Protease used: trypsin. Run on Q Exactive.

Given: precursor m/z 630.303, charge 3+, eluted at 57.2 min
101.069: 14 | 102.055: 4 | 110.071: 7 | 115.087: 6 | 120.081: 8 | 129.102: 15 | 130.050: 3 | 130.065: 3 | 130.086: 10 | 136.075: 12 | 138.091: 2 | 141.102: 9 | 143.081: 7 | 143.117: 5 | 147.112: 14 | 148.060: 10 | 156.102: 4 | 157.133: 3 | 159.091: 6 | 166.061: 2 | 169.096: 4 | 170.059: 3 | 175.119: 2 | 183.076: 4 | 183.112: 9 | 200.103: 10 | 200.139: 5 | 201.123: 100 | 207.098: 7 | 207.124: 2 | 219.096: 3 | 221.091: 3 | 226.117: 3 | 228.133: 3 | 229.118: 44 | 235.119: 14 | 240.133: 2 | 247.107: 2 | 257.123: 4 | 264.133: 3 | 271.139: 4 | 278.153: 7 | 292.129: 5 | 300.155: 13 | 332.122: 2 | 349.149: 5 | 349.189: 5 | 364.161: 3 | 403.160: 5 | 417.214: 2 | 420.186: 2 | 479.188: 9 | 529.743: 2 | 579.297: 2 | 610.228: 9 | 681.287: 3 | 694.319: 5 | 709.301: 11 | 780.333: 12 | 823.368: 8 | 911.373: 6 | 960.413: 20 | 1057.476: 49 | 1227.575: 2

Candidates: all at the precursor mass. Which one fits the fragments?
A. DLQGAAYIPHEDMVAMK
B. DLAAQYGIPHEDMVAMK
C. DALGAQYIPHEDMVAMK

Result: B, DLAAQYGIPHEDMVAMK.

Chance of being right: 0.99
Fragment matches: 101.069 Imm-Q, 102.055 Imm-E, 110.071 Imm-H, 115.087 internal AA-CO, 129.102 y1-H2O, 130.086 y1-NH3, 136.075 Imm-Y, 143.081 internal AA, 147.112 y1, 200.103 internal AQ, 201.123 a2, 207.124 internal PH-CO, 221.091 internal YG, 229.118 b2, 235.119 internal PH, 264.133 internal QY-CO, 271.139 internal AAQ, 278.153 y2, 292.129 internal QY, 300.155 b3, 349.149 internal QYG, 349.189 y3, 364.161 internal PHE, 420.186 internal AQYG, 479.188 internal PHED, 579.297 y5, 610.228 internal PHEDM, 694.319 y6, 823.368 y7, 960.413 y8, 1057.476 y9, 1227.575 y11